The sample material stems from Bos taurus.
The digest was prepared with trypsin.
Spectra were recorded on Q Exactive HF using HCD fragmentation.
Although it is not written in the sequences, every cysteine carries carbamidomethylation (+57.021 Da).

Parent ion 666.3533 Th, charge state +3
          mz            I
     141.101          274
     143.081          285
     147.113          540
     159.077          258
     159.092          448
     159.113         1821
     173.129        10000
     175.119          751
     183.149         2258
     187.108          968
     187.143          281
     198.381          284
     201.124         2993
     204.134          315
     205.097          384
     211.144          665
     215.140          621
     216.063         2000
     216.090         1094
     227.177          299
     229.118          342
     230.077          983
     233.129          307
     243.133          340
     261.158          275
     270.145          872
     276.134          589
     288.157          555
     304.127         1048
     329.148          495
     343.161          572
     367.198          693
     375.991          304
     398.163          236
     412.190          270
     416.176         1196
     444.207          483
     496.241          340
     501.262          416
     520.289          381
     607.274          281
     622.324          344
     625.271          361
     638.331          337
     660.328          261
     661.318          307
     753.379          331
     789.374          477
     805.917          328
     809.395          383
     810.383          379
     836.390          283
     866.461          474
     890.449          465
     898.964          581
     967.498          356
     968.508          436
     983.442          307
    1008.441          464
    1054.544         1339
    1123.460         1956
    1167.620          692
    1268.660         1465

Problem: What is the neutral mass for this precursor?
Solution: Using (m/z − 1.00728) × 3, the mass is 1996.038 Da.

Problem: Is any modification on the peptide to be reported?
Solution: Nope.

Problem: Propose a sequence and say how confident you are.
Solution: SLSVNDITLSTLKEEGYK
Reliability: confident, 99%

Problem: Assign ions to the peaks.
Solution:
ion	m/z
a2	173.13
b2	201.12
int SV-CO	159.11
y11	1268.66
y9	1054.54
int SVND	416.18
int ND	230.08
int SV	187.11
b3-H2O	270.15
y3	367.20
y10	1167.62
int IT	215.14
y16²⁺	898.96
int NDI	343.16
b3	288.16
y1	147.11
int VND	329.15
int NDIT	444.21
y7	866.46
y16-NH3²⁺	890.45
y8 isotope	968.51
b5	501.26
y5	625.27
y8	967.50
int DI	229.12
y4	496.24
y6	753.38
y14²⁺	805.92
int IT-CO	187.14
y5-H2O	607.27

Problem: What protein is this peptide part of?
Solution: Dihydropyrimidine dehydrogenase [NADP(+)] (DPYD, Q28007), residues 260 to 277.